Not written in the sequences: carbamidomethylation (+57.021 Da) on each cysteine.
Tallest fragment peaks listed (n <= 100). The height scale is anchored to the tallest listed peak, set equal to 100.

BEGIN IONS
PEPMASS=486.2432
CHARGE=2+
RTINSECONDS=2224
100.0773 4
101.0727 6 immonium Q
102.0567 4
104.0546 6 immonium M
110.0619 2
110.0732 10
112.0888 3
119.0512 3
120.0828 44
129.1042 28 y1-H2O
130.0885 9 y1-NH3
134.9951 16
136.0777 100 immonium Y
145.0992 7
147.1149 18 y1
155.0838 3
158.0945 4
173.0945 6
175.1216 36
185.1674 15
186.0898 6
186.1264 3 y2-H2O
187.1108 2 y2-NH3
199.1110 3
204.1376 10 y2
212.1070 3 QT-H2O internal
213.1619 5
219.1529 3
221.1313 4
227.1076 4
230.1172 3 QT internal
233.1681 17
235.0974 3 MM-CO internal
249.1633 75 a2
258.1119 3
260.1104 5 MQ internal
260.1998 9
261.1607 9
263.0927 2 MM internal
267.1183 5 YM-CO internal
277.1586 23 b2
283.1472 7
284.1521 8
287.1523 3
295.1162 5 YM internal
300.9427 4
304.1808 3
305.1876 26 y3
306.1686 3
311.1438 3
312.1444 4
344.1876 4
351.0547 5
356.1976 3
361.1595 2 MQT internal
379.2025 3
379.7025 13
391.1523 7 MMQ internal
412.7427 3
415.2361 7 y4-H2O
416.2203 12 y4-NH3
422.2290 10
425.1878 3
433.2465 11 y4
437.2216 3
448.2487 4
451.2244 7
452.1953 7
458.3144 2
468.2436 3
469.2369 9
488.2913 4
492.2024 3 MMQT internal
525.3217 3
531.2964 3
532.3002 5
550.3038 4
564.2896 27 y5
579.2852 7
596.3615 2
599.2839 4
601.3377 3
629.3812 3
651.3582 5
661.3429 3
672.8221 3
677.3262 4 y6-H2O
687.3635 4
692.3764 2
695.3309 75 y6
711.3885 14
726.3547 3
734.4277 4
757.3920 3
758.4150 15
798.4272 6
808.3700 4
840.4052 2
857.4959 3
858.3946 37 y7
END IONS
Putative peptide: IYMMQTGK
Estimated probability: 99%
Could also be: none close
Formula: C42H70N10O12S2
Monoisotopic mass: 970.4616 Da
Error: +10.5 ppm
Share of listed intensity explained: 54%
From protein: Elongation factor 4 (lepA, A0A1D2JX39)
Position in protein: 232-239

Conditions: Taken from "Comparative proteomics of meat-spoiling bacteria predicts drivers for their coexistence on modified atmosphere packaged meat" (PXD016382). Sample conditions: material: bacterial cells; medium: meat simulation medium; time: exponential growth phase. The protease used was trypsin. MS instrument: Q Exactive HF-X | fragmentation: HCD.